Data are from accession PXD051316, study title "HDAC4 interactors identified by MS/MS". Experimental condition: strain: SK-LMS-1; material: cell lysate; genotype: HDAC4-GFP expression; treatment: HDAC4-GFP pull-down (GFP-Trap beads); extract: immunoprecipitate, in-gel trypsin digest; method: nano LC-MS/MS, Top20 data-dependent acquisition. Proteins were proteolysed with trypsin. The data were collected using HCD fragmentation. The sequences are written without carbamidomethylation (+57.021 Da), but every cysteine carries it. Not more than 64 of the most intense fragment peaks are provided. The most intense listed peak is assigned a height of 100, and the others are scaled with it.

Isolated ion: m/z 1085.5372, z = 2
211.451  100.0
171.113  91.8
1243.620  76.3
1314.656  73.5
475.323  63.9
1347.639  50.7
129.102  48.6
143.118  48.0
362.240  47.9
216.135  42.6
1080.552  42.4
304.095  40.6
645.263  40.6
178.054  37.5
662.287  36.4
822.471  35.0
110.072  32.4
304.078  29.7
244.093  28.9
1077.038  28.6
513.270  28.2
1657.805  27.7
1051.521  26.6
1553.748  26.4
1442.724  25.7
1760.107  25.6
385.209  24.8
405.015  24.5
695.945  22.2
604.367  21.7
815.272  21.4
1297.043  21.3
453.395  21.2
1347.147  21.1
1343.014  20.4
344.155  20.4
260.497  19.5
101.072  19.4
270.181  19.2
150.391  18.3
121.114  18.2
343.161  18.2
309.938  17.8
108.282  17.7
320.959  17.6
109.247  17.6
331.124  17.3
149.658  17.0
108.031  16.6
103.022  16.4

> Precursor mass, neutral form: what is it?
2169.060 Da, obtained as 2 × (m/z − 1.00728).

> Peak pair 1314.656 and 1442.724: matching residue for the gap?
Gap: 128.068 | Match: glutamine (Q) | Residue mass: 128.059

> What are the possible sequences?
1) GIVDQSQQAYQ(+0.98)EAFEISKK (98%)

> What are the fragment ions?
y(3)+ 362.240, y(4)+ 475.323, y(5)+ 604.367, y(7)+ 822.471, y(9)+ 1080.552, y(10)+ 1243.620, y(11)+ 1314.656, y(12)+ 1442.724, y(14)+ 1657.805, b(2)+ 171.113, b(3)+ 270.181, b(4)+ 385.209, b(5)+ 513.270, y(1)-H2O+ 129.102, y(13)-NH3+ 1553.748, a(2)+ 143.118, internal SK 216.135, internal DQ 244.093, internal DQS 331.124, internal VDQ 343.161, internal QSQ 344.155, Q immonium 101.072

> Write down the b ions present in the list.
b2, b3, b4 and b5.

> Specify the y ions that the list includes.
y3, y4, y5, y7, y9, y10, y11, y12 and y14.

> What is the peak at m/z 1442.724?
m/z: 1442.724 | Ion: y(12)+ | Description: the last 12 residues (QAYQEAFEISKK), charge 1+